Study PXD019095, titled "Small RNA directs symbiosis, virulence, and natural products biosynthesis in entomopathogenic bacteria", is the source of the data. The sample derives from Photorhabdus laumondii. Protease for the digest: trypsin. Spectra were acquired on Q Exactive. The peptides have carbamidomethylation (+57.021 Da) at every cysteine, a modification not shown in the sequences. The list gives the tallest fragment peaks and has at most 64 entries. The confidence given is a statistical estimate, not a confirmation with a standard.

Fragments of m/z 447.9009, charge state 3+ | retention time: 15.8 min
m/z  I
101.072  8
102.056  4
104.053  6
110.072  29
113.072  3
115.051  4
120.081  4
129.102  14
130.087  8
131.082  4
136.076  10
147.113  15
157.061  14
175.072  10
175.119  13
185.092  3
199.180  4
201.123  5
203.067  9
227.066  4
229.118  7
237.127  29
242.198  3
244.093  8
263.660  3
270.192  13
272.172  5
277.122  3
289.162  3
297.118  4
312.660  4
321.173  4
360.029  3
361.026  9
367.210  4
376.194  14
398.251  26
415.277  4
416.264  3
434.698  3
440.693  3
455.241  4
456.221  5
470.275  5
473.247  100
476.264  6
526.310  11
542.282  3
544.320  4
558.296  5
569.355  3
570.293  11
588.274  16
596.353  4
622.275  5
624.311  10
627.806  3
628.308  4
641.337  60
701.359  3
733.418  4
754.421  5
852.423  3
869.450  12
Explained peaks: y_4 473.247, b_5 641.337, y_4 2+ 237.127, b_3 398.251, y_5 588.274, y_3 376.194, y_1 175.119, b_2 270.192, b_7 869.450, b_4 526.310, b_5-NH3 624.311, imm. Q 101.072, int QD 244.093, int DL 229.118, b_6 754.421, y_4-NH3 456.221, int DL-CO 201.123, b_5 2+ 321.173, y_4-H2O 455.241, b_5-NH3 2+ 312.660, y_2 289.162, b_4 2+ 263.660, int PS 185.092, a_2 242.198, y_6 701.359, b_7-NH3 852.423
Candidate: RIQQDLDPSNR
Chance of being right: 99%
Alternative assignments: none found
PTMs: none | Calculated monoisotopic mass: 1340.6797 Da | Error: +0.9 ppm | Explained intensity: 61% | Backbone bonds with an ion: 9 of 10 | Source protein: Biosynthetic arginine decarboxylase (speA, Q7N121) | Residues: 434-444 | Organism: Photorhabdus laumondii | Stretches of unproven order: R1-I2